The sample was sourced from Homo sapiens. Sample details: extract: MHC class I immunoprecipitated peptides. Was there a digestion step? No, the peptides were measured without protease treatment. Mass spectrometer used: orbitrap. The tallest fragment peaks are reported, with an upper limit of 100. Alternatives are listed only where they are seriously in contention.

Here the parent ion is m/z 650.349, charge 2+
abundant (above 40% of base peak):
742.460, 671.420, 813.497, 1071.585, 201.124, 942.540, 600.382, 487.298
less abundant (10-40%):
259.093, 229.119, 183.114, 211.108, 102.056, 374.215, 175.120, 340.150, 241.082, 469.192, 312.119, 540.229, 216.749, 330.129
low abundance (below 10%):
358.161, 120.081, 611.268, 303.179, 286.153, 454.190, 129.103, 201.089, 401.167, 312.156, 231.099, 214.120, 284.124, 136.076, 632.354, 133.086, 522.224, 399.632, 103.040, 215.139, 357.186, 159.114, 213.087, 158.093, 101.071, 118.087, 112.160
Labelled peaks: 175.120 [y1]; 303.179 [y2]; 374.215 [y3]; 487.298 [y4]; 600.382 [y5]; 671.420 [y6]; 742.460 [y7]; 813.497 [y8]; 942.540 [y9]; 1071.585 [y10]; 229.119 [b2]; 358.161 [b3]; 158.093 [y1-NH3]; 286.153 [y2-NH3]; 357.186 [y3-NH3]; 211.108 [b2-H2O]; 340.150 [b3-H2O]; 469.192 [b4-H2O]; 540.229 [b5-H2O]; 611.268 [b6-H2O]; 102.056 [a1]; 201.124 [a2]; 201.089 [internal-EA]; 214.120 [internal-AAA]; 231.099 [internal-EE-CO]; 241.082 [internal-EE-H2O]; 259.093 [internal-EE]; 312.119 [internal-EEA-H2O]; 330.129 [internal-EEA]; 401.167 [internal-EEAA]; 101.071 [immonium Q]
Putative peptide: EVEEAAAIIAQR (firm)
Molecular formula: C55H94N16O20; Calculated mass: 1298.6830 Da; Matched intensity: 90%; Bonds covered: 10 of 11; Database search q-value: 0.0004; Protein: Drebrin (DBN1, Q16643); Taxon: Homo sapiens; Observed mass: 1298.683 Da; Residues whose order the peaks leave open: E1-V2